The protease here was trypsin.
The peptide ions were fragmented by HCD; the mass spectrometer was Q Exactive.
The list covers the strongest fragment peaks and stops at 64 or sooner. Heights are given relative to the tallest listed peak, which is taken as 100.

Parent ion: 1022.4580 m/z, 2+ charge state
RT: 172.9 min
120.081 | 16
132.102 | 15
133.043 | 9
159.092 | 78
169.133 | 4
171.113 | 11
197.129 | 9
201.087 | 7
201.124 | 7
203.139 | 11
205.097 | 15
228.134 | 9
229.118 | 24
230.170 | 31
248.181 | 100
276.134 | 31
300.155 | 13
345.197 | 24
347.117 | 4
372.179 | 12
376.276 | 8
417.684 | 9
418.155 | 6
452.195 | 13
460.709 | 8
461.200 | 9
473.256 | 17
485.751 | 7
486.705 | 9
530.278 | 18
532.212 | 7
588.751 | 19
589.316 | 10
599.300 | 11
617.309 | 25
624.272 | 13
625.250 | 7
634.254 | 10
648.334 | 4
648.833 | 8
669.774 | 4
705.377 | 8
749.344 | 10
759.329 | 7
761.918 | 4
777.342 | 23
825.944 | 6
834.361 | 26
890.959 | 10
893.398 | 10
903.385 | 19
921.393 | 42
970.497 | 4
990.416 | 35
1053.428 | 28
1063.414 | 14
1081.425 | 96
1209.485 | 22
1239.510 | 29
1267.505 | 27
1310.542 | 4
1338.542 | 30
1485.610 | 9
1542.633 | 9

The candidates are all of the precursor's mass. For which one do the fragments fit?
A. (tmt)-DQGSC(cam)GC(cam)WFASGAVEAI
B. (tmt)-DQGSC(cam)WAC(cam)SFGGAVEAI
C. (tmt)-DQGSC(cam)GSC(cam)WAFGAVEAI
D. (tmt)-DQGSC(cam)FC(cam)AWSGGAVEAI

Select C ((tmt)-DQGSC(cam)GSC(cam)WAFGAVEAI).

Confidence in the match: very strong, 99%
Annotated peaks: 132.102 y1 +I; 203.139 y2 +A; 345.197 b1 +(tmt)-D; 473.256 b2 +Q; 530.278 b3 +G; 617.309 b4 +S; 777.342 b5 +C(cam); 834.361 b6 +G; 921.393 b7 +S; 1081.425 b8 +C(cam); 1267.505 b9 +W; 1338.542 b10 +A; 1485.610 b11 +F; 1542.633 b12 +G; 599.300 b4-H2O; 759.329 b5-H2O; 903.385 b7-H2O; 1063.414 b8-H2O; 589.316 a4; 749.344 a5; 893.398 a7; 1053.428 a8; 1239.510 a9; 1310.542 a10; 171.113 int(AV); 201.087 int(EA); 201.124 int(VE-CO); 205.097 int(FG); 228.134 int(GAV); 229.118 int(VE); 276.134 int(AFG); 300.155 int(AVE); 347.117 int(C(cam)W); 418.155 int(C(cam)WA); 120.081 imm. F; 133.043 imm. C(cam); 159.092 imm. W; 230.170 tag ion